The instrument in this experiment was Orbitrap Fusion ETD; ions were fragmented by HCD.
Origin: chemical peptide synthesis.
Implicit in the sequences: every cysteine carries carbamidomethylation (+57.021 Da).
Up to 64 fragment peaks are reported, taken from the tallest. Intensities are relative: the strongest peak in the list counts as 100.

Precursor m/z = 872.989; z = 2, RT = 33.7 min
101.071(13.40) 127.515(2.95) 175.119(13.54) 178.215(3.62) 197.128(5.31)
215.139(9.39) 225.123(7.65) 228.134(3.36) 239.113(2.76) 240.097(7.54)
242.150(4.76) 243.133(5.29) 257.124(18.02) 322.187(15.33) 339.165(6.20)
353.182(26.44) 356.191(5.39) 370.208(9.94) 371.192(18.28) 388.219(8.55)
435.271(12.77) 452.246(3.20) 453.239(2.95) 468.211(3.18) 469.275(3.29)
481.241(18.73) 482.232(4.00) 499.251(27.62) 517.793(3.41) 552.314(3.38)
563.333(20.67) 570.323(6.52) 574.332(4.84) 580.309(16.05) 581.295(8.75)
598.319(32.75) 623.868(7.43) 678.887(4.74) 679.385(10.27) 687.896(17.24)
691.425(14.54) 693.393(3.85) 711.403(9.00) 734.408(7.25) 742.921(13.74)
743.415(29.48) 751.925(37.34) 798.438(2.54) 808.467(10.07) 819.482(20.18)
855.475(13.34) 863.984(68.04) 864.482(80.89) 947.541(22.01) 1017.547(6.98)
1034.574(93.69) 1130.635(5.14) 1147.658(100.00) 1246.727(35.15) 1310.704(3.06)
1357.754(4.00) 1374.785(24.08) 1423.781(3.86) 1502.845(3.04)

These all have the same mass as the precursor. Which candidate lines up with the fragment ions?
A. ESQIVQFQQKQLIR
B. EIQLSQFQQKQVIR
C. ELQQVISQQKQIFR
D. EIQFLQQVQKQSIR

C fits best.

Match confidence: 0.99
Peak assignments: 175.119 (y1), 322.187 (y2), 435.271 (y3), 563.333 (y4), 691.425 (y5), 819.482 (y6), 947.541 (y7), 1034.574 (y8), 517.793 (y8 2+), 1147.658 (y9), 574.332 (y9 2+), 1246.727 (y10), 623.868 (y10 2+), 1374.785 (y11), 687.896 (y11 2+), 1502.845 (y12), 751.925 (y12 2+), 808.467 (y13 2+), 243.133 (b2), 371.192 (b3), 499.251 (b4), 598.319 (b5), 711.403 (b6), 798.438 (b7), 1310.704 (b11), 1423.781 (b12), 1017.547 (y8-NH3), 1130.635 (y9-NH3), 1357.754 (y11-NH3), 678.887 (y11-H2O 2+), 679.385 (y11-NH3 2+), 742.921 (y12-H2O 2+), 743.415 (y12-NH3 2+), 225.123 (b2-H2O), 353.182 (b3-H2O), 481.241 (b4-H2O), 580.309 (b5-H2O), 581.295 (b5-NH3), 693.393 (b6-H2O), 215.139 (a2), 570.323 (a5), 863.984 (p-H2O 2+), 864.482 (p-NH3 2+), 228.134 (int(QV)), 242.150 (int(LQ)), 257.124 (int(QQ)), 356.191 (int(QQV)), 370.208 (int(LQQ)), 469.275 (int(LQQV)), 101.071 (imm. Q)